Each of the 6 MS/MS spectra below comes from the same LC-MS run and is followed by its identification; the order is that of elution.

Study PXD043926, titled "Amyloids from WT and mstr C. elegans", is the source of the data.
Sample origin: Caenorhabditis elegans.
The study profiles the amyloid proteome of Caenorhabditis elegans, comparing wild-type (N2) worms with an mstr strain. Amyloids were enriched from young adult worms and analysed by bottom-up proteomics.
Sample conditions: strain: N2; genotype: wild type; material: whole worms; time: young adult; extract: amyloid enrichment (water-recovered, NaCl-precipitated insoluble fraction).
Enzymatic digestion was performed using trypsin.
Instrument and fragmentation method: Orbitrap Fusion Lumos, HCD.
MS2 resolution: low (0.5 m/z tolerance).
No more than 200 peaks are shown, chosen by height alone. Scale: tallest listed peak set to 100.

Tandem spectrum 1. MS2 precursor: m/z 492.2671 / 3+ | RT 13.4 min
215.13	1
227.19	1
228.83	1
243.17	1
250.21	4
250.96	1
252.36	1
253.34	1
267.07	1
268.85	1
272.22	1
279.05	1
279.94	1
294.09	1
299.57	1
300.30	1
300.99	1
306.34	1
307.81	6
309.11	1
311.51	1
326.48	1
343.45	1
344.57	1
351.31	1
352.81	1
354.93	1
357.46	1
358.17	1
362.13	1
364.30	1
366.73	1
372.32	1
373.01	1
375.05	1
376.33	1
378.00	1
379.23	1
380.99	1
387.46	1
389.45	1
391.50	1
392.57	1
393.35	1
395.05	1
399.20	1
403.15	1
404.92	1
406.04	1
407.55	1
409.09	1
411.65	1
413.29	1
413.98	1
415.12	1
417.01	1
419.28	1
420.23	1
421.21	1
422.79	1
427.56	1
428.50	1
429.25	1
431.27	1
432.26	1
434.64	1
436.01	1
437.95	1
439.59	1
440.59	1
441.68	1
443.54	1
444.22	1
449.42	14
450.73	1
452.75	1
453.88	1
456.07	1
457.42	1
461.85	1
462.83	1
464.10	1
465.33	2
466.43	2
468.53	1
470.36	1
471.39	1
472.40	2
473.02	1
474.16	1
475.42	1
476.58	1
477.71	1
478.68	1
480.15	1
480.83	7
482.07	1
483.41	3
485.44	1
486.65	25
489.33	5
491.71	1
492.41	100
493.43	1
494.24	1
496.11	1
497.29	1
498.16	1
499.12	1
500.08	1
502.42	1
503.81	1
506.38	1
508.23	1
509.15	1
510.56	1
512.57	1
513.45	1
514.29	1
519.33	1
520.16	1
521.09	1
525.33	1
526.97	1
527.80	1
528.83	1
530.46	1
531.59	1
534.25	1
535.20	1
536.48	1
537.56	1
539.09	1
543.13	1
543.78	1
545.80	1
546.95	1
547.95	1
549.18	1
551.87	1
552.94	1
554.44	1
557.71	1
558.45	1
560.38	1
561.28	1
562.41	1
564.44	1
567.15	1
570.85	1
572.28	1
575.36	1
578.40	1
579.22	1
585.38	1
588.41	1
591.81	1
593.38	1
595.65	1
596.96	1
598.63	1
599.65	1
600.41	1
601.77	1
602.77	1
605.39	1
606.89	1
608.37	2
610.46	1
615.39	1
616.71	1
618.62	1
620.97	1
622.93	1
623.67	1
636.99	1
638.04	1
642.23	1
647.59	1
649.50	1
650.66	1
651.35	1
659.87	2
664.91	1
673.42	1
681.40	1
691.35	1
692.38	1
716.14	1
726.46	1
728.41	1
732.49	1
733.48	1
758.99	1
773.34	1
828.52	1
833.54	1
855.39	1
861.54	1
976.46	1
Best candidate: EIRVPHEDRAPR (confidence 99%)
Order not fixed by the main ion series: V4-H6, R9-R12
Labelled peaks: 243.17 = b2, 307.81 = y5++, 399.20 = b3, 449.42 = y11+++, 486.65 = precursor-H2O+++, 732.49 = b6, 861.54 = b7, 976.46 = b8

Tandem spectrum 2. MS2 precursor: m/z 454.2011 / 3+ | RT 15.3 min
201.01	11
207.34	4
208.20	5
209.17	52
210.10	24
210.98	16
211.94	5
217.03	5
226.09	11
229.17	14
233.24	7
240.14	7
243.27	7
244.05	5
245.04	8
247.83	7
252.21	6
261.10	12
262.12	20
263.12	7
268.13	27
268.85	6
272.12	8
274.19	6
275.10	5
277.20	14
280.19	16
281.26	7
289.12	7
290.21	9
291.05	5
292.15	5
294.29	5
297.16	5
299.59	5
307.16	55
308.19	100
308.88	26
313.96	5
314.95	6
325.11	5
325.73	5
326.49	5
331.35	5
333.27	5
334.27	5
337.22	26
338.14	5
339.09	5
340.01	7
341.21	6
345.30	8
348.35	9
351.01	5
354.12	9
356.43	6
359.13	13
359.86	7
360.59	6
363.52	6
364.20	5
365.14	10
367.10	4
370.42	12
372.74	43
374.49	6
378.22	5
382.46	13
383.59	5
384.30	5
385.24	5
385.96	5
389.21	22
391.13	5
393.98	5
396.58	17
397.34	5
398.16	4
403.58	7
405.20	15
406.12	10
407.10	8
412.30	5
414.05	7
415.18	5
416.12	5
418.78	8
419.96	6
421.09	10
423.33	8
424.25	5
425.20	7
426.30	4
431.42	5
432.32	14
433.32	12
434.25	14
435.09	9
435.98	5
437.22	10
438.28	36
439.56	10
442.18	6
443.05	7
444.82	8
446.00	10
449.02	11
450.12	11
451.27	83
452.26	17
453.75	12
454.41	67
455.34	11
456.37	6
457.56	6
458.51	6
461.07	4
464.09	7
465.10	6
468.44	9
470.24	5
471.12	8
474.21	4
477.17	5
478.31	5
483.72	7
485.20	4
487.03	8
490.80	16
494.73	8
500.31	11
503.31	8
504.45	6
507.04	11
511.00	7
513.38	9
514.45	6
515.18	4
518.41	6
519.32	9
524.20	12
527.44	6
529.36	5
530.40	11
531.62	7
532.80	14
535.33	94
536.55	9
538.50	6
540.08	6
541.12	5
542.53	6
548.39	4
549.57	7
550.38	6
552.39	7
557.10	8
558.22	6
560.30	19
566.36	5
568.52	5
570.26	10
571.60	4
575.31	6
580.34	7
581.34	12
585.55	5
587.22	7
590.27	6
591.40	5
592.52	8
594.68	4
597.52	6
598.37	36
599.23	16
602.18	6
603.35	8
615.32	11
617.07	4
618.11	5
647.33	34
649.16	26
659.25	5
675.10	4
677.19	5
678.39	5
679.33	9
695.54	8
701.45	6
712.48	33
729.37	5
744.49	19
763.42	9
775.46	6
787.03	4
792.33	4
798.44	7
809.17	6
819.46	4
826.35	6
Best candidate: HAAGNFNNPMC(cam)K (confidence 99%)
Order not fixed by the main ion series: H1-A2, C11-K12
Labelled peaks: 209.17 = b2, 280.19 = b3, 290.21 = y2-NH3, 307.16 = y2, 337.22 = b4, 382.46 = y6++, 434.25 = b5-NH3, 438.28 = y3, 451.27 = b5, 452.26 = b5 M+1, 535.33 = y4, 598.37 = b6, 599.23 = b6 M+1, 712.48 = b7, 763.42 = y6

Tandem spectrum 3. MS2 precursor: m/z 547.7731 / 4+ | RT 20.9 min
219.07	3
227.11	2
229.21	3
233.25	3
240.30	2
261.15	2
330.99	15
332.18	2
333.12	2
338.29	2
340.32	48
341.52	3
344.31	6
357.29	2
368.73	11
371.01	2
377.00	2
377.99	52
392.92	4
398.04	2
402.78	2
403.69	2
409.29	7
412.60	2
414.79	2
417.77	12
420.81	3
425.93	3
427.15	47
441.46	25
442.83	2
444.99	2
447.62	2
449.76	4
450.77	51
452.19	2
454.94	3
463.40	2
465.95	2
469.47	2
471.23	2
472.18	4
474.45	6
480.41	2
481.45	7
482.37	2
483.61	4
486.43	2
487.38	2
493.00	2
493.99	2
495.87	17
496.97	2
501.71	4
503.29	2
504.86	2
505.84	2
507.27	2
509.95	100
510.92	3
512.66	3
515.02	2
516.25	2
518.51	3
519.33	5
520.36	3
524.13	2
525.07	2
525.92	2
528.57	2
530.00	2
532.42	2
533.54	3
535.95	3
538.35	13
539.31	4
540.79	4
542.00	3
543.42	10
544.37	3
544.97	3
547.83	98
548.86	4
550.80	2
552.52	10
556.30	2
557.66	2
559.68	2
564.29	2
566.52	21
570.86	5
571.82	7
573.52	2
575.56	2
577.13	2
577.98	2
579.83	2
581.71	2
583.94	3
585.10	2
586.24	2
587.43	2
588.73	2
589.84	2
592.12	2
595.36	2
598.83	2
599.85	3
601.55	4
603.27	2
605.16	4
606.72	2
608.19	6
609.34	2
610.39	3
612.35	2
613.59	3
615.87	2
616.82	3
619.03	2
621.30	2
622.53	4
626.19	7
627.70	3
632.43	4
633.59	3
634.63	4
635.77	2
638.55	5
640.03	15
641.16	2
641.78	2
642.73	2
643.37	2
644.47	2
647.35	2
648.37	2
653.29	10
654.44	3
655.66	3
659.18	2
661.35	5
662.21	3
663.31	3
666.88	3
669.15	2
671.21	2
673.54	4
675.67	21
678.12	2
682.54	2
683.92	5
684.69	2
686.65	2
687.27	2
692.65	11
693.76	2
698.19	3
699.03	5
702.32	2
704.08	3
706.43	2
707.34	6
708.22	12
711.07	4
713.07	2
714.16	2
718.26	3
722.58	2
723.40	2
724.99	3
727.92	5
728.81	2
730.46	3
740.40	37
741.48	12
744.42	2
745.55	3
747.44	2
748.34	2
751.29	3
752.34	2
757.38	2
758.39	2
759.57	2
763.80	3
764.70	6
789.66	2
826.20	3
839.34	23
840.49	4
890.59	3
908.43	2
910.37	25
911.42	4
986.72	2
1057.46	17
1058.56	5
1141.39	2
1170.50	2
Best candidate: RRNEMPPHLFAVSDEAYR (confidence 99%)
Order not fixed by the main ion series: R1-E4, D14-R18
Labelled peaks: 377.99 = b9+++, 427.15 = b3 or b10+++, 441.46 = b7++, 450.77 = b11+++, 509.95 = b8++, 538.35 = y4 or b4-H2O, 543.42 = precursor-H2O++++, 556.30 = b4, 566.52 = b9++, 640.03 = b10++, 653.29 = y5, 675.67 = b11++, 687.27 = b5, 740.40 = y6, 741.48 = y6 M+1, 839.34 = y7, 840.49 = y7 M+1, 910.37 = y8, 911.42 = y8 M+1, 1057.46 = y9, 1058.56 = y9 M+1, 1170.50 = y10

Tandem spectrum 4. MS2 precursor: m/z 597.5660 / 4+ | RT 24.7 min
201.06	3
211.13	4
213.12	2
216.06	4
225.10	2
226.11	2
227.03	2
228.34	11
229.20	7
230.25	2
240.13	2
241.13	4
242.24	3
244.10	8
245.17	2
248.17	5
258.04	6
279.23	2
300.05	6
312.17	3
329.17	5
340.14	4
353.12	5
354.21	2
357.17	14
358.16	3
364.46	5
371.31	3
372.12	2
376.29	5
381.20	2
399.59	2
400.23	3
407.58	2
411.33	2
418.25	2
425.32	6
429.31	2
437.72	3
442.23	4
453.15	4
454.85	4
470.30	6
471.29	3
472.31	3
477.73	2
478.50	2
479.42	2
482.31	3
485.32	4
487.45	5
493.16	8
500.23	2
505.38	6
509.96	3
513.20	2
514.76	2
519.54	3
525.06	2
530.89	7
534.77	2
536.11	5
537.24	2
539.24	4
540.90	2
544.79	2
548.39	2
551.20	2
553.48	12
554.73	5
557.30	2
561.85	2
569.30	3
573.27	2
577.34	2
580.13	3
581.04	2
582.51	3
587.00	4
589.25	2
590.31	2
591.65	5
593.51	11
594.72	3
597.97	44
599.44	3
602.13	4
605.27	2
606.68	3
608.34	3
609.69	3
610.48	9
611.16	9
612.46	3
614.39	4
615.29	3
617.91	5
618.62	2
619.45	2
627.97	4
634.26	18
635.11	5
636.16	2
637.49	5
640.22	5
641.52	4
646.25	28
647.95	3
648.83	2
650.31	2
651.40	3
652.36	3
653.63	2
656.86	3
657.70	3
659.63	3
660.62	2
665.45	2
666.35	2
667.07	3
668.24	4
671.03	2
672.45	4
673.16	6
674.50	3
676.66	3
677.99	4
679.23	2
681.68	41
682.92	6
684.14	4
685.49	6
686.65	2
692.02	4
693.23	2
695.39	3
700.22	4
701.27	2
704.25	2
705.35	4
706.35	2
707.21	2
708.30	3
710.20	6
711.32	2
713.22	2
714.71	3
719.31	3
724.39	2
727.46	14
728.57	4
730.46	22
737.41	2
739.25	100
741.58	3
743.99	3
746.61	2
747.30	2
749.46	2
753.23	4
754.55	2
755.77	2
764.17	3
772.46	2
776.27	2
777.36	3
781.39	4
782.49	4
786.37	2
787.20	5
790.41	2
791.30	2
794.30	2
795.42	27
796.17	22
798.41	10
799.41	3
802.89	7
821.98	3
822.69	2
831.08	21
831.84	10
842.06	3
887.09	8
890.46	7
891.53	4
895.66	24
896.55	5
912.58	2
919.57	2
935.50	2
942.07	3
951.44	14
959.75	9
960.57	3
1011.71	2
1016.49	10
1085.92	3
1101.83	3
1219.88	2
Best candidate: INELQEALDAANSKNASLEKTK (confidence 99%)
Order not fixed by the main ion series: I1-N2, S13-K14, N15-L18, T21-K22
Labelled peaks: 228.34 = b2, 248.17 = y2, 357.17 = b3, 358.16 = b3 M+1, 376.29 = y3, 470.30 = b4, 471.29 = b4 M+1, 505.38 = y4, 553.48 = y10++, 593.51 = precursor-H2O++++, 610.48 = y11++, 646.25 = y12++, 681.68 = y13++, 727.46 = b6, 728.57 = b6 M+1, 739.25 = y14++, 795.42 = y15++, 798.41 = b7, 799.41 = b7 M+1, 831.08 = y16++, 890.46 = y8, 891.53 = y8 M+1, 895.66 = y17++, 959.75 = y18++, 1016.49 = y19++

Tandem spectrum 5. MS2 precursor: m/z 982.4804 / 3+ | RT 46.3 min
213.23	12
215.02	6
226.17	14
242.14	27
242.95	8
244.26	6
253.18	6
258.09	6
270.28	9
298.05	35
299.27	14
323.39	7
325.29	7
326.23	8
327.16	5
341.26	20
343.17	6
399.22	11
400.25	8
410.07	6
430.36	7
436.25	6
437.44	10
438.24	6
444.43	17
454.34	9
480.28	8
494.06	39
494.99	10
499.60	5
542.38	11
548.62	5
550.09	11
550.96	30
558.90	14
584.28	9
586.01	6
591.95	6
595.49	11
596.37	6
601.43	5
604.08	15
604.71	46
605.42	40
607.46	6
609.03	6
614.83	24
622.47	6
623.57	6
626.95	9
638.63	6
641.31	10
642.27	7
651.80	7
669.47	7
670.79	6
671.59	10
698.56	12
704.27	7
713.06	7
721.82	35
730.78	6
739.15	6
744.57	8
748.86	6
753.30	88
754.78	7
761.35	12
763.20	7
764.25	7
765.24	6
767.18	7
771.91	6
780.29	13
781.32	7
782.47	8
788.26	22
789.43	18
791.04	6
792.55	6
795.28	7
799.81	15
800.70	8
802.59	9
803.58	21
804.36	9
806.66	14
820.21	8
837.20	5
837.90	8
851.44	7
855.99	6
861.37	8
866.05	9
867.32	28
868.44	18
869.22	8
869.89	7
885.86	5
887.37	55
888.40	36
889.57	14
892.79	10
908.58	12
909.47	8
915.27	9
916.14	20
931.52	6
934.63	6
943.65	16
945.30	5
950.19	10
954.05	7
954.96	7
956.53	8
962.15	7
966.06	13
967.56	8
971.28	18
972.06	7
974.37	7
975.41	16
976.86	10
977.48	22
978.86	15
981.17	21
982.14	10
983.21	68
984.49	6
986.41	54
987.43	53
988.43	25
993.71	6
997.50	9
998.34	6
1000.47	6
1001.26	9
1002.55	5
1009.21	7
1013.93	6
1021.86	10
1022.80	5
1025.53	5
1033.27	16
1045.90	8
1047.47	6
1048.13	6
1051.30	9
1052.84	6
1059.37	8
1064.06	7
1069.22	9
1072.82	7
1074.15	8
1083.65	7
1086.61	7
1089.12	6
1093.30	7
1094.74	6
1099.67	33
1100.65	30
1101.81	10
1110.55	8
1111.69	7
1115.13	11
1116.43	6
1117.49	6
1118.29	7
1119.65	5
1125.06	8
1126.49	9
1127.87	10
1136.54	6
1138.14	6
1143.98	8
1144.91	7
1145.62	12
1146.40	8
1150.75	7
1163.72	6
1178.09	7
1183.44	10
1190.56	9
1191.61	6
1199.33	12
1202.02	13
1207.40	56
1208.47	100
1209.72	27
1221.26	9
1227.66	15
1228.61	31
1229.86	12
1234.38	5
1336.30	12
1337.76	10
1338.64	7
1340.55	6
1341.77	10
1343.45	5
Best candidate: AIHDFGFVVLQLTPAEPQDSGTWTC(cam)R (confidence 99%)
Order not fixed by the main ion series: A1-F5, L12-T13, P14-E16, P17-D19, G21-R26
Labelled peaks: 494.06 = b9++, 584.28 = b5, 604.71 = y10++, 641.31 = b6, 721.82 = b13++, 753.30 = y13++, 780.29 = y6, 781.32 = y6 M+1, 788.26 = b7, 867.32 = y7, 868.44 = y7 M+1, 887.37 = b8, 888.40 = b8 M+1, 986.41 = b9, 1099.67 = b10, 1207.40 = y10, 1227.66 = b11

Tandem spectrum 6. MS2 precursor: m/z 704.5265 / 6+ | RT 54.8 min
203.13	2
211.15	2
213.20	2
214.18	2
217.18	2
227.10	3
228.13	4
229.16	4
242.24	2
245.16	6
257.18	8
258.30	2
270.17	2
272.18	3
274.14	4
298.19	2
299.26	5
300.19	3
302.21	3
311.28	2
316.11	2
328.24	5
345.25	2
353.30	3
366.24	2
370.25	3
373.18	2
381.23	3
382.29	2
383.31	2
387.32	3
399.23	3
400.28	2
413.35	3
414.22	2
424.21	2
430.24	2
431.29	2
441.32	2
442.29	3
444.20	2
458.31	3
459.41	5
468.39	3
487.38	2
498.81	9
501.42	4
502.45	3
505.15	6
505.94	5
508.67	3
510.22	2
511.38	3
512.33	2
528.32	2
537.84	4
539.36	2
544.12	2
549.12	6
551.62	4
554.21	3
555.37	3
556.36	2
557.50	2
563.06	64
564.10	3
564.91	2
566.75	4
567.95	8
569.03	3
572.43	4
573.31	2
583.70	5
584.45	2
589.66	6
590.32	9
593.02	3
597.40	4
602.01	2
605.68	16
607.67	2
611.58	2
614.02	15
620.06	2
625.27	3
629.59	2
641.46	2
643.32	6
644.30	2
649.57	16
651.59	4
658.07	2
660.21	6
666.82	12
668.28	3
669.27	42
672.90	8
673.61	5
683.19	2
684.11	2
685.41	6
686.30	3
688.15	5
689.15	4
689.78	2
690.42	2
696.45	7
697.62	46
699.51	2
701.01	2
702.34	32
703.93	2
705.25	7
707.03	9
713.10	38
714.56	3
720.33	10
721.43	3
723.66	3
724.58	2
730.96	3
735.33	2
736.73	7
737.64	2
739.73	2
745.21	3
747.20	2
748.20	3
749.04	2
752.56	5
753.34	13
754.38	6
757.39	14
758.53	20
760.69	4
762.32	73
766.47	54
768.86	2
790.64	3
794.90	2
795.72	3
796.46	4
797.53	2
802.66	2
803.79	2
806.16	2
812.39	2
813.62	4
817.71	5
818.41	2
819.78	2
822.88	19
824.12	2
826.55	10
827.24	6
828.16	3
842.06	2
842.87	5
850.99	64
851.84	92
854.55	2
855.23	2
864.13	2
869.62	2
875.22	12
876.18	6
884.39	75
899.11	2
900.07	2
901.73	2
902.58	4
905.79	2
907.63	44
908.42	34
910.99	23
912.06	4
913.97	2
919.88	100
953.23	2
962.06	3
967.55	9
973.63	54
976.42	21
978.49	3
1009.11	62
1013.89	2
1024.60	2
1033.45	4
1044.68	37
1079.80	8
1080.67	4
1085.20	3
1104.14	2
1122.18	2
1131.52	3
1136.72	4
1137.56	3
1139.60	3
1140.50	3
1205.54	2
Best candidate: QRPREEQAEPDGEEDALNAAAMLGIQAEEFLKALTKPR (confidence 99%)
Order not fixed by the main ion series: Q1-E9, P10-D11, D15-A16, A20-M22, I25-K32, A33-K36, P37-R38
Labelled peaks: 272.18 = y2, 563.06 = b9++, 669.27 = b11++, 685.41 = y6, 686.30 = y6 M+1, 697.62 = b12++, 713.10 = b19+++, 720.33 = y20+++, 758.53 = y21+++, 762.32 = b13++, 822.88 = y14++, 826.55 = b14++, 850.99 = y15++, 907.63 = y16++, 919.88 = b16++, 967.55 = a8, 976.42 = b17++, 1079.80 = y20++